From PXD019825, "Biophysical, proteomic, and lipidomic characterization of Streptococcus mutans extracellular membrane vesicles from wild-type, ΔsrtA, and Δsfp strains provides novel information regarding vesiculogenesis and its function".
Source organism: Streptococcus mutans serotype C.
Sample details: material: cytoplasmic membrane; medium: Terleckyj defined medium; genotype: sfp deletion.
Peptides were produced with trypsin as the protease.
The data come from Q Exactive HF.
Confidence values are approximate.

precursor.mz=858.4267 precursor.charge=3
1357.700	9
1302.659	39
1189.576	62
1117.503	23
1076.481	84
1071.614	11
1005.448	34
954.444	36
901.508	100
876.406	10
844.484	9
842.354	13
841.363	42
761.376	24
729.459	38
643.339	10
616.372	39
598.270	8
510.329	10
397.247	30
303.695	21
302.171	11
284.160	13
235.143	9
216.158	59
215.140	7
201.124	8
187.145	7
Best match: AGHFNAQDIYVDGNGIGDIGTAVLR (confidence 90%)
Mods: none
Formula: C112H173N33O37
Intensity explained: 41%
Cleavages seen: 10 of 24
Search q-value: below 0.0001
Protein match: Ribonuclease J (rnj, A0AAX1K145)
Protein positions: 434-458
Species: Streptococcus mutans
Stretches of unproven order: A1-A6, Q7-D8, D12-N14, G15-I16, G20-R25
Marked peaks: 616.372 [y6], 729.459 [y7], 844.484 [y8], 901.508 [y9], 1071.614 [y11], 1357.700 [y14], 598.270 [b6], 841.363 [b8], 954.444 [b9], 1117.503 [b10]